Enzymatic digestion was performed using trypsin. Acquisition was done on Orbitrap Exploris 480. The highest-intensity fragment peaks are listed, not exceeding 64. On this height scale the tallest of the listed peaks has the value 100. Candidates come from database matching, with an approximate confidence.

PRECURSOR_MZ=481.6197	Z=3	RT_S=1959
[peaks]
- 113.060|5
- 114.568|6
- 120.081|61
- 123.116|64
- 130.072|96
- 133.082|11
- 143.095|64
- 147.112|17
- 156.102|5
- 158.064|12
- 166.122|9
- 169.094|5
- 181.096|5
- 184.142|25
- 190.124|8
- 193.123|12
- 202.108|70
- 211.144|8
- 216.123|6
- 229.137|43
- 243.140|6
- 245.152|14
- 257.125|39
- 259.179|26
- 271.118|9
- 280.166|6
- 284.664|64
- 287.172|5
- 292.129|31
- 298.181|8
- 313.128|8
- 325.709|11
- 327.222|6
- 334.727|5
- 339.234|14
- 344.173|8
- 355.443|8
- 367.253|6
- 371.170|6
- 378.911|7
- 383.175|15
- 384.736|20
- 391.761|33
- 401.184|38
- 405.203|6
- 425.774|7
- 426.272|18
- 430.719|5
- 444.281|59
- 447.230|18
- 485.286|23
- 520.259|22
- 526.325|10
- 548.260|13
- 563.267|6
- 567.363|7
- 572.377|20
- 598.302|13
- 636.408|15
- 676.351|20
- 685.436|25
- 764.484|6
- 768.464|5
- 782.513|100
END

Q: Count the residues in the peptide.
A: 13 amino acid residues.

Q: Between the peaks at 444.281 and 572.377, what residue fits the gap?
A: Gap: 128.096 | Match: lysine (K) | Residue mass: 128.095

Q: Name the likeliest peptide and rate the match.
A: (+26.02)-MVSGFIPLKPTVK
How sure: 0.90

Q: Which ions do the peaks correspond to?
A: 120.081 [imm. F] | 147.112 [y1] | 158.064 [b1] | 229.137 [a2] | 292.129 [SGF internal] | 383.175 [b4-H2O] | 391.761 [y7 2+] | 401.184 [b4] | 426.272 [y4-H2O] | 444.281 [y4] | 520.259 [a5] | 548.260 [b5] | 572.377 [y5] | 636.408 [PLKPTV internal] | 782.513 [y7]

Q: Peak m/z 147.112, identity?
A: What appears at m/z 147.112 is y1, namely the last residue (K), charge 1+.

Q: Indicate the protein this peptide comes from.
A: Pregnancy zone protein (PZP, P20742), residues 1391 to 1403 (other genes whose proteins hold it: 2).

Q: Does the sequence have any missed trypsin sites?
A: Count: 0.